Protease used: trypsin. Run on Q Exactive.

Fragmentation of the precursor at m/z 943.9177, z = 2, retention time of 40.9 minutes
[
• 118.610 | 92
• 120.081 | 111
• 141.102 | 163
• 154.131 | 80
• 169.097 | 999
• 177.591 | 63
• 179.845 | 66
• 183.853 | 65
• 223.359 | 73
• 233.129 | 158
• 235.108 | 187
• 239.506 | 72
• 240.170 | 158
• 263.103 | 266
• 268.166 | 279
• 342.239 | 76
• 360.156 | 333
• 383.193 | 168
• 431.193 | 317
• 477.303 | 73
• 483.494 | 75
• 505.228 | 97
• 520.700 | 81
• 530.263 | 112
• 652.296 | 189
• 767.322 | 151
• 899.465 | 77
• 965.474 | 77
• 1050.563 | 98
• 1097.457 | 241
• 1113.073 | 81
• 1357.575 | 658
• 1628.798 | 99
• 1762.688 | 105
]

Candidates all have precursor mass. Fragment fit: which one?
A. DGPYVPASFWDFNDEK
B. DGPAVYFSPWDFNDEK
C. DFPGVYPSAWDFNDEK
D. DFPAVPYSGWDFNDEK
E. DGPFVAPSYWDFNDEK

DFPAVPYSGWDFNDEK, choice D. Ion matches (b and y): 3 for A, 3 for B, 5 for C, 9 for D and 3 for E.

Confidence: near certain, 99%
Ions assigned:
120.081 immonium F
141.102 internal PA-CO
169.097 internal PA
235.108 a2
263.103 b2
268.166 internal PAV
360.156 b3
431.193 b4
505.228 y4
530.263 b5
652.296 y5
767.322 y6
1097.457 y9
1357.575 y11